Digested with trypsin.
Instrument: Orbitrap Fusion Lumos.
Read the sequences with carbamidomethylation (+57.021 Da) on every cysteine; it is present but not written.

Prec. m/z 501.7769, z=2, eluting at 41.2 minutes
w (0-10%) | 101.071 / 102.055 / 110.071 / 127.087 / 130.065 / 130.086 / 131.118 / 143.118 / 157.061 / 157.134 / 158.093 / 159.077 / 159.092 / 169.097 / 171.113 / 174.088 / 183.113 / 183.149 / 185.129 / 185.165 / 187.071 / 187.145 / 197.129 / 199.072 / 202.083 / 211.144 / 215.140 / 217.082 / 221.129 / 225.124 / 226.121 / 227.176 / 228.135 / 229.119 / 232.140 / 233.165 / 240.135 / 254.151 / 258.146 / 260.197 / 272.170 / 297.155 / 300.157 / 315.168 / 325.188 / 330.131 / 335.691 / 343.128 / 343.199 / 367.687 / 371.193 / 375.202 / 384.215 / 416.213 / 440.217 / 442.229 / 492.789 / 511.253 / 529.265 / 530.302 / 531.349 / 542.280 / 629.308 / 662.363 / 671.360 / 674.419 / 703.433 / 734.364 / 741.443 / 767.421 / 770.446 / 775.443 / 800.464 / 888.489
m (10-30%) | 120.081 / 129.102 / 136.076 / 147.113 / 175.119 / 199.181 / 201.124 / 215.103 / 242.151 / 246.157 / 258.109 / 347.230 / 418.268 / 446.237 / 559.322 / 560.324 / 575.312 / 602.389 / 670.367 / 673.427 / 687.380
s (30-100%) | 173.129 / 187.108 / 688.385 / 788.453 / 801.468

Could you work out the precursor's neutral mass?
1001.539 Da, obtained as 2 × (m/z − 1.00728).

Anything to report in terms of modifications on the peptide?
Yes, list deamidation on N3.

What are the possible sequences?
DVN[Deamidated]AAIASIK
Confidence: 0.99

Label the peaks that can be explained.
129.102 (y1-H2O); 130.086 (y1-NH3); 147.113 (y1); 187.108 (a2); 215.103 (b2); 258.109 (internal-N[Deamidated]AA); 260.197 (y2); 330.131 (b3); 343.199 (internal-AIAS); 347.230 (y3); 371.193 (internal-N[Deamidated]AAI); 418.268 (y4); 531.349 (y5); 602.389 (y6); 673.427 (y7); 770.446 (y8-H2O); 788.453 (y8)

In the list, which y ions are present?
y1, y2, y3, y4, y5, y6, y7 and y8.

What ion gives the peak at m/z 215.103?
m/z 215.103 represents b2, namely the first 2 residues (DV), charge 1+.

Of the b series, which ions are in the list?
b2 and b3.